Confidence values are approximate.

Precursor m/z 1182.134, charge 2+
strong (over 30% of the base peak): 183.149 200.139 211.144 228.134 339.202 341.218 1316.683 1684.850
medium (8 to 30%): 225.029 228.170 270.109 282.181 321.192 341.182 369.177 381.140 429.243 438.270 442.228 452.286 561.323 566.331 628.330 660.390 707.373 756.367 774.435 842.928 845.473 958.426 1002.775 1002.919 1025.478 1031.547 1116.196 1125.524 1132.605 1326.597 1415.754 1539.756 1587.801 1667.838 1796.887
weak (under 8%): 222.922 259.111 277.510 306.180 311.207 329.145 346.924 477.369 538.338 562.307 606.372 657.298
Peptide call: NLLPIQPGDVPSTWANVSDLVK
How sure: 99%
Theoretical neutral mass: 2362.2533 Da | Backbone bonds with an ion: 13 of 21 | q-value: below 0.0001
Fragment assignments:
y16: 1684.850
int. PIQ: 339.202
y12: 1316.683
a2: 200.139
b2: 228.134
int. LP-CO: 183.149
b3: 341.218
int. LP: 211.144
y13: 1415.754
y9: 1031.547
y8: 845.473
int. PGDV: 369.177
y15: 1587.801
int. LPIQ: 452.286
y16-NH3: 1667.838
int. PGD: 270.109
y5: 561.323
y2-H2O: 228.170
y10: 1132.605
y7: 774.435
y16(2+): 842.928
b4: 438.270
y6: 660.390
int. PSTWAN: 657.298

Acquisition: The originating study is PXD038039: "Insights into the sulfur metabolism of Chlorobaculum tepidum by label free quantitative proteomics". The sample originates from Chlorobaculum tepidum TLS. Experimental condition: material: whole cell lysate; time: 40 hours post incubation. The enzyme used for digestion was trypsin. MS/MS fragmentation: HCD.